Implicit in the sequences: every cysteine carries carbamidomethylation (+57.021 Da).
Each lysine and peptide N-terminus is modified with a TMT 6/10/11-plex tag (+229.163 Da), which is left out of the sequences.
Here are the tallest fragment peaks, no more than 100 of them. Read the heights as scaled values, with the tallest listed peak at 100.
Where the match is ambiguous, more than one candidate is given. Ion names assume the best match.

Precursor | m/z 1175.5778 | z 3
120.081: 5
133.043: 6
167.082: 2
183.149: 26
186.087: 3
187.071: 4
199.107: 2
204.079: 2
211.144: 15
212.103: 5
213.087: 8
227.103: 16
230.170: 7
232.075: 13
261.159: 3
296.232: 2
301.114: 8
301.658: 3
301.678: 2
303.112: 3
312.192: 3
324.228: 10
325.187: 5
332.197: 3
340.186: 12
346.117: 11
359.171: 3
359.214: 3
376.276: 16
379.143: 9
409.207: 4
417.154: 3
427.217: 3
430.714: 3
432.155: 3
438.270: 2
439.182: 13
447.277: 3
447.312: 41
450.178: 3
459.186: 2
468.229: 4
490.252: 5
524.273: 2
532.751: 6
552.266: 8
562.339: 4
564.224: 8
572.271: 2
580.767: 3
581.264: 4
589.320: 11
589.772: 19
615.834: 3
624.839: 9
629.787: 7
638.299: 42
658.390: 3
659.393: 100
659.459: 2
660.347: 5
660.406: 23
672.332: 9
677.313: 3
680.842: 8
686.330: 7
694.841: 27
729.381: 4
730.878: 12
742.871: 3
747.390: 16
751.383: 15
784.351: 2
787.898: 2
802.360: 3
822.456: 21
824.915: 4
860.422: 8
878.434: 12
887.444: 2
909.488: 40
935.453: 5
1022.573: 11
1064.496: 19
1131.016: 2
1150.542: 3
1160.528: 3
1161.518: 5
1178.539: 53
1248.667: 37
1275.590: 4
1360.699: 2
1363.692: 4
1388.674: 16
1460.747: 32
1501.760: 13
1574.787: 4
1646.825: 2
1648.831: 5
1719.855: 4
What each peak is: 120.081 imm. F, 133.043 imm. C(cam), 183.149 internal PI-CO, 186.087 internal AN, 187.071 internal GE, 199.107 internal PE-CO, 204.079 internal AC-CO, 211.144 internal PI, 212.103 internal NP, 213.087 internal PD, 227.103 internal PE, 230.170 whole tag, 232.075 internal AC, 261.159 internal IF, 301.114 internal GEN, 303.112 internal ACA, 324.228 internal PII, 325.187 internal NPI, 332.197 internal IFA, 340.186 internal PEI, 346.117 internal CAN, 359.214 b(1), 376.276 y(1), 379.143 internal FAC, 417.154 internal ACAN, 427.217 internal PEIS, 432.155 internal MGEN, 438.270 internal NPII, 439.182 internal PDPE, 447.312 y(2), 450.178 internal FACA, 490.252 b(2), 552.266 internal PDPEI, 562.339 y(3), 589.320 b(3), 615.834 y(9)-H2O^2, 624.839 y(9)^2, 659.393 y(4), 729.381 b(5)-H2O, 730.878 y(11)^2, 747.390 b(5), 787.898 y(12)^2, 822.456 y(5), 860.422 b(6)-H2O, 878.434 b(6), 909.488 y(6), 935.453 b(7), 1022.573 y(7), 1064.496 b(8), 1150.542 a(9), 1160.528 b(9)-H2O, 1161.518 b(9)-NH3, 1178.539 b(9), 1248.667 y(9), 1275.590 b(10), 1363.692 y(10), 1388.674 b(11), 1460.747 y(11), 1501.760 b(12), 1574.787 y(12), 1648.831 b(13), 1719.855 b(14)
Call: EMVASMGENPIIFACANPDPEISYPDAK
ID confidence: 0.99
Mods: only the fixed ones | Chemical formula: C149[13C]8H244N34[15N]2O49S3 | Calculated monoisotopic mass: 3523.7079 Da | Explained intensity: 75% | Cleavages seen: 24 of 27 | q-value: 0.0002 | Measured neutral mass: 3523.712 Da | Order not fixed by the main ion series: A4-S5, C15-A16, P20-E21

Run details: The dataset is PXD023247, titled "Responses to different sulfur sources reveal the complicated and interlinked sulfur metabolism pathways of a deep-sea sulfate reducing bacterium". The sample derives from Oceanidesulfovibrio marinus. Sample details: run type: fraction series; strain: CS1; material: cells. The proteins had been digested by trypsin. Tandem mass spectra were obtained on Q Exactive Plus by means of HCD fragmentation.